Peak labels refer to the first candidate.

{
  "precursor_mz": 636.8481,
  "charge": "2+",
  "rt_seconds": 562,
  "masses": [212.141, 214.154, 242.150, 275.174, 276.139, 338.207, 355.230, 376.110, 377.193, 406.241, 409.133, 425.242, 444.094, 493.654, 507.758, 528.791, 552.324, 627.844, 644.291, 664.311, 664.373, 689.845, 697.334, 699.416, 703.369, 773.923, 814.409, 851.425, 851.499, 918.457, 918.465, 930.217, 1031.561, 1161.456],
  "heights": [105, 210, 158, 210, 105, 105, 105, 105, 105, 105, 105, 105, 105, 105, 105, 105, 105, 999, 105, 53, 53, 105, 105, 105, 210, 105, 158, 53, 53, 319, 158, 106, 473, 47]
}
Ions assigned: 214.154 [a2]; 242.150 [b2]; 275.174 [y2]; 338.207 [b3-NH3]; 355.230 [b3]; 425.242 [b4-NH3]; 507.758 [y9-NH3^2]; 552.324 [b5-H2O]; 627.844 [precursor-H2O^2]; 703.369 [y6]; 814.409 [y7-NH3]; 918.465 [y8]; 1031.561 [y9]
Best hit: QLISQSNNIQK
Match confidence: 90%
Modified residues: none
Molecular formula: C53H93N17O19
Error: -1.3 ppm
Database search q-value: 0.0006
Measured neutral mass: 1271.682 Da
Order taken from the database: Q1-L2, S4-Q5, S6-I9, Q10-K11

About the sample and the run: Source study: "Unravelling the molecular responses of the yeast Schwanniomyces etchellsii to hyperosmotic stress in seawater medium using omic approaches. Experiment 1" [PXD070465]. The sample: organism: Schwanniomyces etchellsii; strain: CECT 11406; material: yeast cells. Digestion enzyme: trypsin. The instrument in this experiment was TripleTOF 6600+.